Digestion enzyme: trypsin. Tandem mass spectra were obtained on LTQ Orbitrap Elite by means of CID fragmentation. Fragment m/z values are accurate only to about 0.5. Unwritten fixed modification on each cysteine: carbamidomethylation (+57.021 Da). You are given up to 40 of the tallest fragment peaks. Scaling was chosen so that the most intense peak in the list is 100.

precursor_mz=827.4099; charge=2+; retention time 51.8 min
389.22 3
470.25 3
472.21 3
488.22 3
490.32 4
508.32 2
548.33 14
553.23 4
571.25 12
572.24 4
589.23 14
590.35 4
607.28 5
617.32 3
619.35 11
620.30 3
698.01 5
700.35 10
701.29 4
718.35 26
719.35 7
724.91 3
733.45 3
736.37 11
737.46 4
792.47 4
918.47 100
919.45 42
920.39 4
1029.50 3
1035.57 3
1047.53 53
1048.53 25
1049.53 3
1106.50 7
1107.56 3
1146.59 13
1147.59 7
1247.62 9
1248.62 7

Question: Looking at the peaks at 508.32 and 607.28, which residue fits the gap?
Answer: Observed 98.96, residue mass 99.07, matched to valine (V).

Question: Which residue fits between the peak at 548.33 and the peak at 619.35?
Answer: The distance between the peaks is 71.02, which fits the residue mass of alanine (A), 71.04.

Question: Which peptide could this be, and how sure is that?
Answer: TSAFTVEPSDAPLYR
Conf.: 99%

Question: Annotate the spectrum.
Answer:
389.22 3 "b4-H2O"
470.25 3 "?"
472.21 3 "?"
488.22 3 "?"
490.32 4 "b5-H2O"
508.32 2 "b5"
548.33 14 "y4"
553.23 4 "?"
571.25 12 "?"
572.24 4 "?"
589.23 14 "b6-H2O"
590.35 4 "b6-H2O 13C"
607.28 5 "b6"
617.32 3 "?"
619.35 11 "y5"
620.30 3 "y5 13C"
698.01 5 "y12²⁺"
700.35 10 "?"
701.29 4 "?"
718.35 26 "b7-H2O"
719.35 7 "?"
724.91 3 "?"
733.45 3 "y13²⁺"
736.37 11 "b7"
737.46 4 "b7 13C"
792.47 4 "?"
918.47 100 "y8"
919.45 42 "y8 13C"
920.39 4 "b9"
1029.50 3 "y9-H2O"
1035.57 3 "b10"
1047.53 53 "y9"
1048.53 25 "y9 13C"
1049.53 3 "?"
1106.50 7 "b11"
1107.56 3 "b11 13C"
1146.59 13 "y10"
1147.59 7 "y10 13C"
1247.62 9 "y11"
1248.62 7 "y11 13C"